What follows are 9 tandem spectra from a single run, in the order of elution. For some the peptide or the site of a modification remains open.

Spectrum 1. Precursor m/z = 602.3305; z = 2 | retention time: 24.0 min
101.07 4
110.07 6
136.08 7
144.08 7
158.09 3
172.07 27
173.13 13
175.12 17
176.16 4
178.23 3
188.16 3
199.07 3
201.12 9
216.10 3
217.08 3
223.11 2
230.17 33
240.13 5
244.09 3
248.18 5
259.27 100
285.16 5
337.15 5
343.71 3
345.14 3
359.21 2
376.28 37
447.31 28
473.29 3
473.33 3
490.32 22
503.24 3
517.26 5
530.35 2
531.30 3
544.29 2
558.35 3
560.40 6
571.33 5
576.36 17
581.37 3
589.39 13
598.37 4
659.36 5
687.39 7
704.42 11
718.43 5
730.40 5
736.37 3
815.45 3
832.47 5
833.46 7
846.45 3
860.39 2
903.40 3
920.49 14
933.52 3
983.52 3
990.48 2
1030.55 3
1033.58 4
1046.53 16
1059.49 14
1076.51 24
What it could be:
  [TMT6plex]-ETAQALADR, probability 65%
Interpreted peaks: imm. Q 101.07, y1-NH3 158.09, y1 175.12, intact tag 230.17, b1 359.21, b3 531.30, b4 659.36, b5 730.40

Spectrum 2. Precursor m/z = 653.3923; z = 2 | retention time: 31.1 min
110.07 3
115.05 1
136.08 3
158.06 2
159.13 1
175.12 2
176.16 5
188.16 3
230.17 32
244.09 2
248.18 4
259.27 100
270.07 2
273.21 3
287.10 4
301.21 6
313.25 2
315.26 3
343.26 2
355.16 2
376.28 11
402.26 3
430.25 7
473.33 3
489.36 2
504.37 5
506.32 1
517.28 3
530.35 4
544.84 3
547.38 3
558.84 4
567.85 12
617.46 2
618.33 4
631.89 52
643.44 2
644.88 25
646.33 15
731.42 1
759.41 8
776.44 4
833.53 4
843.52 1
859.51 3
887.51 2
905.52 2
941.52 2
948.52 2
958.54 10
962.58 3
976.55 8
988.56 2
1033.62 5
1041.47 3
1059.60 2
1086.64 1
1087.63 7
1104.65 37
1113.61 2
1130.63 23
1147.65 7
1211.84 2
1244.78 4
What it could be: unassigned

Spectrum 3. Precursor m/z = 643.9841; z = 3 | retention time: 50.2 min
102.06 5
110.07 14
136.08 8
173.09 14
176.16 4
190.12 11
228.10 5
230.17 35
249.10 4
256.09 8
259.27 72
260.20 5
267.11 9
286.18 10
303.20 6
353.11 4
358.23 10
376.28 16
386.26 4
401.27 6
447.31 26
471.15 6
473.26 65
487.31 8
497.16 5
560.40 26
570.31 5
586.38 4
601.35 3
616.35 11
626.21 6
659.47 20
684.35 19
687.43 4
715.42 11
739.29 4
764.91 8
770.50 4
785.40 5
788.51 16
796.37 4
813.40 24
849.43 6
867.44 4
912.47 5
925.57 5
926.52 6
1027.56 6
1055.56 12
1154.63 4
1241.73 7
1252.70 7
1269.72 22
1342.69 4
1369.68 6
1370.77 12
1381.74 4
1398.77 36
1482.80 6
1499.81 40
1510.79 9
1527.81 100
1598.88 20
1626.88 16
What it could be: unassigned

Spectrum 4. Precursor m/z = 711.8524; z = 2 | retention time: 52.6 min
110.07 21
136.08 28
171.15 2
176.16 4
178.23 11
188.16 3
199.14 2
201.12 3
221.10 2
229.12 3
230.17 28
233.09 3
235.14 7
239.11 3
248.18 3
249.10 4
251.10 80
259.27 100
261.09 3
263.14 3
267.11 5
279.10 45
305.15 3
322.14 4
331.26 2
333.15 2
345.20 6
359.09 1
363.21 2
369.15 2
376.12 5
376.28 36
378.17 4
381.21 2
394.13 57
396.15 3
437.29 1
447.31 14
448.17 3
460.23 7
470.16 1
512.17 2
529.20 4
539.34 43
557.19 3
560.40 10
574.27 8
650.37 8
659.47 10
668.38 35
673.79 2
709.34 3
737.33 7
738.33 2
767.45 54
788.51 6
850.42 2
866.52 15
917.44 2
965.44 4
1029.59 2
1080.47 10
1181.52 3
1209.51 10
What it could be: unknown

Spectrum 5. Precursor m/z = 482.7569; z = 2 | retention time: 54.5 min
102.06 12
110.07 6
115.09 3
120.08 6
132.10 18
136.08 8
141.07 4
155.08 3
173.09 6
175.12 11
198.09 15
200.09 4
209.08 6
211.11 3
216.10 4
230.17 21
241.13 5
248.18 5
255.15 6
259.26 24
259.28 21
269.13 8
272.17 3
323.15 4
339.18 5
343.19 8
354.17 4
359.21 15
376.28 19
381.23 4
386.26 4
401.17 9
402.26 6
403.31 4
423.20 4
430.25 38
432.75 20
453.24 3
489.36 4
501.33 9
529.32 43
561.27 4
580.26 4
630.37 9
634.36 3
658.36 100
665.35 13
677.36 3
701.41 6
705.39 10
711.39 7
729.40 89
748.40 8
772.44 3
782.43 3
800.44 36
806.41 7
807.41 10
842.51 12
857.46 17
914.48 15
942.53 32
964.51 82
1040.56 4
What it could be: unidentified
Part of the spectrum fits: [TMT6plex]-EAVEAAGGTAEVI (3+, m/z 482.59): y1 132.10, b2 430.25, b3 529.32, b4 658.36, b5 729.40, b6 800.44, b7 857.46, b8 914.48

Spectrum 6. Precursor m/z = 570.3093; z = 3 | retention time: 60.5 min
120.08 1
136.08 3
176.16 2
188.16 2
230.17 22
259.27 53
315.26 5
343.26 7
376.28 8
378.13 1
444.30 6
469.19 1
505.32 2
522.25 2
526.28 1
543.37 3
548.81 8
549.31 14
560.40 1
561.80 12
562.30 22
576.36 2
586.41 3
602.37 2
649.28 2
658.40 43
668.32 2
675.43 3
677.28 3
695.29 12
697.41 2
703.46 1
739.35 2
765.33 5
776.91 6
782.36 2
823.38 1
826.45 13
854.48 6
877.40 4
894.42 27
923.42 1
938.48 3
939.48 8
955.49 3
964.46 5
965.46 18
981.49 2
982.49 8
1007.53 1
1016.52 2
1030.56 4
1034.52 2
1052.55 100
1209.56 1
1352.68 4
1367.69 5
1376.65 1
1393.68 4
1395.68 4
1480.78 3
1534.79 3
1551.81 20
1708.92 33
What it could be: no peptide assigned

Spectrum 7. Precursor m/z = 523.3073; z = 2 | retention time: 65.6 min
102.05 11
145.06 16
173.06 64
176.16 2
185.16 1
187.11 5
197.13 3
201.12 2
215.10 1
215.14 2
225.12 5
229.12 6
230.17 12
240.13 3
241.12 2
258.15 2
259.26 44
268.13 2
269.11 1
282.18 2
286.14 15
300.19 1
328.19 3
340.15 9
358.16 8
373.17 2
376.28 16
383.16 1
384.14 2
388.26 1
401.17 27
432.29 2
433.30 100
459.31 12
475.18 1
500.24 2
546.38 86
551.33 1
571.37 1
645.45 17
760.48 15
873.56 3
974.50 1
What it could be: none found

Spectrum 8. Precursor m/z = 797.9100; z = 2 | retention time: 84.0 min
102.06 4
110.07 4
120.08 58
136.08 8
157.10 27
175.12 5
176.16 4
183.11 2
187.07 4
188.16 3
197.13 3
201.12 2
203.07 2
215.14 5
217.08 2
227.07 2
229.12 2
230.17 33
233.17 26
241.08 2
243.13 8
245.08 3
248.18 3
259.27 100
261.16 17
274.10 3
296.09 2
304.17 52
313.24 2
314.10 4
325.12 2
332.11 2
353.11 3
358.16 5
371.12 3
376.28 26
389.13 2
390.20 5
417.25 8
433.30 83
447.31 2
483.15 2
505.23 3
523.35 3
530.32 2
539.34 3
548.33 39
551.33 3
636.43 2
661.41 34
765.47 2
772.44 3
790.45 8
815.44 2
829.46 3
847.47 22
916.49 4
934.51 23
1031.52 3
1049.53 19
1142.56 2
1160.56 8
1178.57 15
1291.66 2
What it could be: no confident match

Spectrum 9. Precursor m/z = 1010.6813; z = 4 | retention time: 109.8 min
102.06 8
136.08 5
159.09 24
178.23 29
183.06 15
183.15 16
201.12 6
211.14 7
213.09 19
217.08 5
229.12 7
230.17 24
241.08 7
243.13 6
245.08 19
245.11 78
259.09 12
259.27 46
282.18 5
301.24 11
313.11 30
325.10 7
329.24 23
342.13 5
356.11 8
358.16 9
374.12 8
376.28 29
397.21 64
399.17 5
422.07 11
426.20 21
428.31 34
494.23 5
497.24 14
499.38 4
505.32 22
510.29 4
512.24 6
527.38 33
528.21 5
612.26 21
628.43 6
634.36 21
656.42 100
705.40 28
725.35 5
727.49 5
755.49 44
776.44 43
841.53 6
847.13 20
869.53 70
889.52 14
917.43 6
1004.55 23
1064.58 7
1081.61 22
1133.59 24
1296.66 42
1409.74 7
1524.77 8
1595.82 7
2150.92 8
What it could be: unknown

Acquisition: Material from Bacillus subtilis PY79 was analysed. Recorded for this sample: strain: PY79; material: mature spores; extract: high pH reversed-phase peptide fraction; fraction: 1. For digestion, trypsin was used. What were the spectra measured on? Orbitrap Fusion.